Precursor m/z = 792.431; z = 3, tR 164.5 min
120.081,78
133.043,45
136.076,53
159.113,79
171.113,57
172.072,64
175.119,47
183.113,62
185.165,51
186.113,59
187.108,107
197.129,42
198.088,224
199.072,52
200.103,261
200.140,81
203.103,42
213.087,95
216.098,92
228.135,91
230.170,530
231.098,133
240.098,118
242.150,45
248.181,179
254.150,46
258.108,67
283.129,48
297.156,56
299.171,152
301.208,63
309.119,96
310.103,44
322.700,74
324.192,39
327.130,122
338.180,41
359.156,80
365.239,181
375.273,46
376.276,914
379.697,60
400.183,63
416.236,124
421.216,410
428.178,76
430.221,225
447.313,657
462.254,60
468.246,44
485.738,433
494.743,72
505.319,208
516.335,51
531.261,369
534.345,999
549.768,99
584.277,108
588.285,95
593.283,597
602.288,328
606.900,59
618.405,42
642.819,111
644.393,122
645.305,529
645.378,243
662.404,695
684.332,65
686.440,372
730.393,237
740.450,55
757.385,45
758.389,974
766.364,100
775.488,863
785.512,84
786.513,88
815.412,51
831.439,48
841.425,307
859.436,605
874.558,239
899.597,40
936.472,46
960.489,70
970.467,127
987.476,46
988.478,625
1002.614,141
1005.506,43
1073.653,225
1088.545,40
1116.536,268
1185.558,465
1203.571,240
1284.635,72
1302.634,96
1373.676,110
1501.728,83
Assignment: (+229.16)-ADDGGLTEQSVAQVLQSAK(+229.16) (0.99)
Theoretical neutral mass: 2374.2746 Da; Share of listed intensity explained: 70%; Bond coverage: 18 of 18; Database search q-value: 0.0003; Stretches of unproven order: none
Fragment ions: [(376.276, "y1 +K(+229.16)"), (447.313, "y2 +A"), (534.345, "y3 +S"), (662.404, "y4 +Q"), (775.488, "y5 +L"), (874.558, "y6 +V"), (1002.614, "y7 +Q"), (1073.653, "y8 +A"), (301.208, "b1 +(+229.16)-A"), (416.236, "b2 +D"), (531.261, "b3 +D"), (588.285, "b4 +G"), (645.305, "b5 +G"), (758.389, "b6 +L"), (859.436, "b7 +T"), (988.478, "b8 +E"), (1116.536, "b9 +Q"), (1203.571, "b10 +S"), (1302.634, "b11 +V"), (1373.676, "b12 +A"), (1501.728, "b13 +Q"), (516.335, "y3-H2O"), (644.393, "y4-H2O"), (645.378, "y4-NH3"), (322.700, "y4-H2O(2+)"), (841.425, "b7-H2O"), (970.467, "b8-H2O"), (1185.558, "b10-H2O"), (1284.635, "b11-H2O"), (730.393, "a6"), (831.439, "a7"), (960.489, "a8"), (1088.545, "a9"), (159.113, "int(SV-CO)"), (171.113, "int(GL)"), (187.108, "int(SV)"), (198.088, "int(QS-H2O)"), (200.103, "int(AQ)"), (200.140, "int(QV-CO)"), (203.103, "int(TE-CO)"), (213.087, "int(TE-H2O)"), (216.098, "int(QS)"), (228.135, "int(QV)"), (231.098, "int(TE)"), (240.098, "int(EQ-H2O)"), (242.150, "int(LQ)"), (258.108, "int(EQ)"), (299.171, "int(VAQ)"), (359.156, "int(TEQ)"), (230.170, "whole tag")]

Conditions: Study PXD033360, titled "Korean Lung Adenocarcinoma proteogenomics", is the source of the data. Species sampled: Homo sapiens. The sample: material: lung tissue; clinical group: never-smoker lung adenocarcinoma without EGFR or ALK alteration; extract: tryptic peptides, high-pH reversed-phase fraction, global proteome; fraction: 12. Digestion enzyme: trypsin. The fragmentation method was HCD, and the measurements were made on Q Exactive.